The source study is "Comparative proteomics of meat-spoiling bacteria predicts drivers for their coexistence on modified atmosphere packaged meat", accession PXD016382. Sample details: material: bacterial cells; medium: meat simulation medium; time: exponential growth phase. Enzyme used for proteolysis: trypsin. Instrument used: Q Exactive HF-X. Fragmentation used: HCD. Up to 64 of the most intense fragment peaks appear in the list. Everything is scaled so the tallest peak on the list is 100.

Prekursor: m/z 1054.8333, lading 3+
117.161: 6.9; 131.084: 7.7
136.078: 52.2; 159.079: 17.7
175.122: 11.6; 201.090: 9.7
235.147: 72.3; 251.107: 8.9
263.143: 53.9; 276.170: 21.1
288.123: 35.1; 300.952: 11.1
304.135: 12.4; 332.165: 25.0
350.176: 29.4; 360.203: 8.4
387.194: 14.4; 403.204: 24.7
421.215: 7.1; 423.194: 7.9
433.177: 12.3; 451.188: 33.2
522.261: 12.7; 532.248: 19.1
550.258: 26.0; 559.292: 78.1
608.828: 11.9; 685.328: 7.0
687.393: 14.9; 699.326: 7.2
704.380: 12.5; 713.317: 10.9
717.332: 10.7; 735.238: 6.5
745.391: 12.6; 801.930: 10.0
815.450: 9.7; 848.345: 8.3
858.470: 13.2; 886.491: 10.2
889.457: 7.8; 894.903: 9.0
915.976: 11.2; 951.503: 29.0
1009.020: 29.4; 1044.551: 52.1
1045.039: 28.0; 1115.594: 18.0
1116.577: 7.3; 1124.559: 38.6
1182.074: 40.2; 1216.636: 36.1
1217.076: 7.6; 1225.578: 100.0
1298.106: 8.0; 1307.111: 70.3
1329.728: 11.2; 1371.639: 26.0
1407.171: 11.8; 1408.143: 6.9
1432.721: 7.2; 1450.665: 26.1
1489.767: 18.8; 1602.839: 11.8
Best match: VYSAEYSDC(+57.02)ADADIIC(+57.02)ITAGTAQKPGETR
Confidence: 0.99
Mods: carbamidomethylation on C9 and carbamidomethylation on C16 | Chemical formula: C132H208N36O50S2 | Precursor error: +15.8 ppm | Explained intensity: 87% | Bond coverage: 23 of 28 | Taxon: Brochothrix thermosphacta | Neutral mass: 3161.478 Da
Fragment matches: y23^2 1225.58, y5 559.29, a2 235.15, y24^2 1307.11, b2 263.14, imm. Y 136.08, y10 1044.55, y22^2 1182.07, y21^2 1124.56, y12 1216.64, internal-SAE 288.12, internal-YSAE 451.19, y19^2 1009.02, b3 350.18, y18^2 951.50, y27^2 1450.67, b5 550.26, y25^2 1371.64, b3-H2O 332.17, b4-H2O 403.20, y2 276.17, b5-H2O 532.25, y14 1489.77, y11 1115.59, internal-SA 159.08, y6 687.39, y16^2 858.47, a5 522.26, y14^2 745.39, y12^2 608.83, y15 1602.84, y26^2 1407.17, y1 175.12, y13 1329.73, y17^2 915.98, b6 713.32, y8 886.49, y15^2 801.93, internal-AE 201.09, y7 815.45, internal-YS 251.11, y24-H2O^2 1298.11, internal-SA-CO 131.08, y23-NH3^2 1217.08, b4 421.22, a6 685.33